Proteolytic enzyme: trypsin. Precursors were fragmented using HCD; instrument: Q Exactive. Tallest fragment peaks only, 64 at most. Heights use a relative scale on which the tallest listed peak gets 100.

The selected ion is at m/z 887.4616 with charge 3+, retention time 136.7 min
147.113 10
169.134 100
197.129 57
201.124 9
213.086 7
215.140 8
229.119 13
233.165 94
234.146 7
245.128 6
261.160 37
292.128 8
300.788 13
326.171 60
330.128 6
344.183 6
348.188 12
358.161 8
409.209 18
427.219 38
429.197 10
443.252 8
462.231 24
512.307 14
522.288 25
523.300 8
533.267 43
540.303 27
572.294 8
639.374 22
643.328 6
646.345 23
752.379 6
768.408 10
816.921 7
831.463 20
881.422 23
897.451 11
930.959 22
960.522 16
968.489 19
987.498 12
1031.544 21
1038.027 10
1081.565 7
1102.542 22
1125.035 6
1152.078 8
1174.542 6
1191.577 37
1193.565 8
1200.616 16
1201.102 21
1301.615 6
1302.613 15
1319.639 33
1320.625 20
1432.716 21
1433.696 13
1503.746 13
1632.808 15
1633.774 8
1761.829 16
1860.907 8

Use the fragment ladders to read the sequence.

The precursor appears at m/z 887.4616 with charge 3+; its neutral mass is 2659.363 Da.

y series, read from the C-terminus, starting from water plus a proton (19.018):
y1 147.113: +128.095 = K
y2 234.146: +87.033 = S
y3 348.188: +114.042 = N
y4 462.231: +114.043 = N
y5 533.267: +71.036 = A
y6 646.345: +113.078 = L/I
y7 831.463: +185.118 = K(+57.02)
y8 960.522: +129.059 = E
y9 1031.544: +71.022 = A
y10 1191.577: +160.033 = C(+57.02)
y11 1319.639: +128.062 = Q
y12 1432.716: +113.077 = L/I
y13 1503.746: +71.030 = A
y14 1632.808: +129.062 = E
y16 1860.907: +228.099 = a gap consistent with D + L/I, or E + V, or M + P, or N + N
Taking the last y ion from MH+ leaves 799.46 = an open gap

From these steps alone: [799.46][228.099]EALQC[Carbamidomethyl]AEK[Carbamidomethyl]LANNSK. L is written for L/I.

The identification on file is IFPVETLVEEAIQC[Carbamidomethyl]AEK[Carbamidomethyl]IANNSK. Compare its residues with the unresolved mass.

- IFPVETL: calculated 799.448, observed 799.46
- VE: calculated 228.111, observed 228.099
Peptide mass: 2659.353 Da (calculated).

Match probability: 90%
Peak assignments: y1+ +K at 147.113, y2+ +S at 234.146, y3+ +N at 348.188, y4+ +N at 462.231, y5+ +A at 533.267, y6+ +I at 646.345, y7+ +K[Carbamidomethyl] at 831.463, y8+ +E at 960.522, y9+ +A at 1031.544, y10+ +C[Carbamidomethyl] at 1191.577, y11+ +Q at 1319.639, y12+ +I at 1432.716, y13+ +A at 1503.746, y13++ at 752.379, y14+ +E at 1632.808, y15+ +E at 1761.829, y15++ at 881.422, y16+ +V at 1860.907, y16++ at 930.959, y17++ +L at 987.498, y18++ +T at 1038.027, y19++ +E at 1102.542, y20++ +V at 1152.078, y21++ +P at 1200.616, b2+ +IF at 261.160, y10-NH3+ at 1174.542, y11-H2O+ at 1301.615, y11-NH3+ at 1302.613, a2+ at 233.165, int(PV-CO) at 169.134, int(PV) at 197.129, int(VE-CO) at 201.124, int(TL) at 215.140, int(VE) at 229.119, int(FP) at 245.128, int(PVE) at 326.171, int(EEA) at 330.128, int(ETL) at 344.183, int(VEE) at 358.161, int(PVET) at 427.219, int(VEEA) at 429.197, int(VETL) at 443.252, int(PVETL) at 540.303, int(PVETLV) at 639.374